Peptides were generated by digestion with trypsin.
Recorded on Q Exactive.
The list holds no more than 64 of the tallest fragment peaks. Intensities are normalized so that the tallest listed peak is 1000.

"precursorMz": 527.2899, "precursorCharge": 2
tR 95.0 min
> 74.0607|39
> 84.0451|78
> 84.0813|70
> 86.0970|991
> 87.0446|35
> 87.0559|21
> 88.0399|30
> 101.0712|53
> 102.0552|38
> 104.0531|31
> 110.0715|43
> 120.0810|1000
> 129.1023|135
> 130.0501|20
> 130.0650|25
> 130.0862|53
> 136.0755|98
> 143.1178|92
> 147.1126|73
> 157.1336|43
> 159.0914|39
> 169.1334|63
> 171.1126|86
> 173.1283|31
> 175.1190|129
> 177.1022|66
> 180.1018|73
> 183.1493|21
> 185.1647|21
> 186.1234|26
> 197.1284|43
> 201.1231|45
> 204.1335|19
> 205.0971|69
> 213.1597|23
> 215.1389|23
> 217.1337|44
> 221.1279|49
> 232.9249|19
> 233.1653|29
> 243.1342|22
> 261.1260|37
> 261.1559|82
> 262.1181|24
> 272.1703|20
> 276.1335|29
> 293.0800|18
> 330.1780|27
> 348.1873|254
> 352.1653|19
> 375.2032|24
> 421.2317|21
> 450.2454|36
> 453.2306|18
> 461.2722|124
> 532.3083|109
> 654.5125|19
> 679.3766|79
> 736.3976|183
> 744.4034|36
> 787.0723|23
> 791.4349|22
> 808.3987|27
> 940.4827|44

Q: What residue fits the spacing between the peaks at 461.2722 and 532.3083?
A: Measured gap 71.0361 versus residue mass 71.0371: a match to alanine (A).

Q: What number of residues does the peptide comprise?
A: Residues: 11.

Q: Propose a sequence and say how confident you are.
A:
#1 LGFGFAISGGK | very high

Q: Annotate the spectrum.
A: 120.0810 -> immonium F | 86.0970 -> immonium L/I | 348.1873 -> y4 | 736.3976 -> y8 | 129.1023 -> y1-H2O | 461.2722 -> y5 | 532.3083 -> y6 | 143.1178 -> a2 | 171.1126 -> b2 | 261.1559 -> y3 | 679.3766 -> y7 | 147.1126 -> y1 | 84.0813 -> immonium K-NH3 | 205.0971 -> internal-GF | 177.1022 -> internal-GF-CO | 130.0862 -> y1-NH3 | 201.1231 -> internal-IS | 940.4827 -> y10 | 173.1283 -> internal-IS-CO | 276.1335 -> internal-GFA | 330.1780 -> y4-H2O | 186.1234 -> y2-H2O | 375.2032 -> b4 | 262.1181 -> internal-GFG | 204.1335 -> y2 | 352.1653 -> internal-FGF

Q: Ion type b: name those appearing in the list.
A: b2 and b4.